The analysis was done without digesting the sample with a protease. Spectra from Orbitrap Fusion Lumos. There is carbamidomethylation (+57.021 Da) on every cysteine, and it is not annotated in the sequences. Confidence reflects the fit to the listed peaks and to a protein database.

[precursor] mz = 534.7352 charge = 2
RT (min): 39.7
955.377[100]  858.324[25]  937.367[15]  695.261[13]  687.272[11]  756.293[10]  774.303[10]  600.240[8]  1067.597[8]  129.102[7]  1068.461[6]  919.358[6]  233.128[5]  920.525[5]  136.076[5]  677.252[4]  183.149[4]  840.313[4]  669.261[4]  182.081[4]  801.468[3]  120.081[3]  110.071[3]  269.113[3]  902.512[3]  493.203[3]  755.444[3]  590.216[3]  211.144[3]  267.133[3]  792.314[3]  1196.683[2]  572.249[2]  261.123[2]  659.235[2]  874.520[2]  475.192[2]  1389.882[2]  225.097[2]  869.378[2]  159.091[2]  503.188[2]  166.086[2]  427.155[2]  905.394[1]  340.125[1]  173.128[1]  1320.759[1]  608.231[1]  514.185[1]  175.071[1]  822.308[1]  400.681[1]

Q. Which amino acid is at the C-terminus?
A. Tyrosine (Y)

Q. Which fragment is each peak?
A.
  182.081 y1+
  269.113 y2+
  493.203 y4+
  608.231 y5+
  695.261 y6+
  858.324 y7+
  955.377 y8+
  211.144 b2+
  400.681 b7++
  475.192 y4-H2O+
  590.216 y5-H2O+
  677.252 y6-H2O+
  840.313 y7-H2O+
  937.367 y8-H2O+
  869.378 b8-H2O+
  183.149 a2+
  1068.461 precursor+
  175.071 SS internal
  225.097 HS internal
  233.128 PY-CO internal
  261.123 PY internal
  340.125 SDH internal
  427.155 SDHS internal
  503.188 YSDH internal
  600.240 PYSDH internal
  687.272 PYSDHS internal
  110.071 Imm-H
  136.076 Imm-Y

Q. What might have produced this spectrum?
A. IPYSDHSSY (prob. 99%)

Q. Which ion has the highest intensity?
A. Ion y8+ is the peak at m/z 955.377: the last 8 residues (PYSDHSSY), charge 1+.